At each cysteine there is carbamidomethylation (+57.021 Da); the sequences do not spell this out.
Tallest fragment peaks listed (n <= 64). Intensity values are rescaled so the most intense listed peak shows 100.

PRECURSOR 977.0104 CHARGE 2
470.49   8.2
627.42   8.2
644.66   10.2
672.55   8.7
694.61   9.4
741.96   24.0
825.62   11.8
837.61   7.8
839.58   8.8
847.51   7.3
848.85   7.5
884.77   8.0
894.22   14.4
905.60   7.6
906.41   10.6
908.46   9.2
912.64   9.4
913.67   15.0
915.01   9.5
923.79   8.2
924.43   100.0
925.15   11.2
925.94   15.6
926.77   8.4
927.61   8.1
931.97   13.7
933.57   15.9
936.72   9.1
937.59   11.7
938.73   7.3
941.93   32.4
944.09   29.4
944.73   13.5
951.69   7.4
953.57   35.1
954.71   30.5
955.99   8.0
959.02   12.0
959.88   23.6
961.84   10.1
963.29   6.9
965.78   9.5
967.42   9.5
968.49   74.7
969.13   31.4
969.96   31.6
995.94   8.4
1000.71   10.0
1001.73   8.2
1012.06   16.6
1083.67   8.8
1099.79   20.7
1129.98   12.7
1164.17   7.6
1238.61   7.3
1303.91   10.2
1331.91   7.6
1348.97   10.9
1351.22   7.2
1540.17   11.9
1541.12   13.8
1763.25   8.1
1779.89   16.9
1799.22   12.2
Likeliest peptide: none found
Measured neutral mass: 1952.006 Da

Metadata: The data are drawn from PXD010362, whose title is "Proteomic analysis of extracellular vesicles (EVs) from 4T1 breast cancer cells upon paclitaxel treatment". The sample analysed here came from Mus musculus. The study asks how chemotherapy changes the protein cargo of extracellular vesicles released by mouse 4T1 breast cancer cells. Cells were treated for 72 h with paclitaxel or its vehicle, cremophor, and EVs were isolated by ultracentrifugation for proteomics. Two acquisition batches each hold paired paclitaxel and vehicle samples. Instrument = LTQ Orbitrap Elite. Low-resolution MS/MS; allow 0.5 m/z on fragment masses.